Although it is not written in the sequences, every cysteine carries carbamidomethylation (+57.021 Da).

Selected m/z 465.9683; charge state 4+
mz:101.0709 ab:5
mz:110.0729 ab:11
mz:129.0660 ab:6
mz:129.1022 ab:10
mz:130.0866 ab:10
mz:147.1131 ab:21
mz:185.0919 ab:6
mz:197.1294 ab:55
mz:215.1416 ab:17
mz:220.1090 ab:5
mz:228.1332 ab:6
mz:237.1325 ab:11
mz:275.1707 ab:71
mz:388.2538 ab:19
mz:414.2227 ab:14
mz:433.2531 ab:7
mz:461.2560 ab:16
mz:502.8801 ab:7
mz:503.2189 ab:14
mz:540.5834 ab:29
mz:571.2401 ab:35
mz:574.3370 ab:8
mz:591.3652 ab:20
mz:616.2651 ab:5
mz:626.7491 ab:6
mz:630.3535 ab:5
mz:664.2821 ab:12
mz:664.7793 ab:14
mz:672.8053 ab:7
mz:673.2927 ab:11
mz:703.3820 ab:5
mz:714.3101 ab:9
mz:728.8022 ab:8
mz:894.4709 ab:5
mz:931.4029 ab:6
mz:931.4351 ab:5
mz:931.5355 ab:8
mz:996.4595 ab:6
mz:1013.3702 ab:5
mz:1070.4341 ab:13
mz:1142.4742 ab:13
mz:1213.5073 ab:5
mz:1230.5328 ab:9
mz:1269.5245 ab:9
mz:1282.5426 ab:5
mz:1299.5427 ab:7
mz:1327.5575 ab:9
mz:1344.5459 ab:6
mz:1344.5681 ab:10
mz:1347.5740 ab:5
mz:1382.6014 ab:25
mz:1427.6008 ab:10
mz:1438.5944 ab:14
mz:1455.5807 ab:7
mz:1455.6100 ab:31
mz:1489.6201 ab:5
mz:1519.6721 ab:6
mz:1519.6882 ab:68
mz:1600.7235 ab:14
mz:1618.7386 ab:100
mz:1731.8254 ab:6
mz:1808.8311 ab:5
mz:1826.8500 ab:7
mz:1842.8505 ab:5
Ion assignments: none
Candidate: not identified

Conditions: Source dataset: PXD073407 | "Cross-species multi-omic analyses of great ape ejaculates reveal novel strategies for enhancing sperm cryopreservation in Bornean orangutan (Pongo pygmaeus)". Organisms in this study: Pan troglodytes and Pongo pygmaeus. Recorded for this sample: material: sperm cells. Digestion protease: trypsin. Measurements were performed with Orbitrap Fusion as the instrument.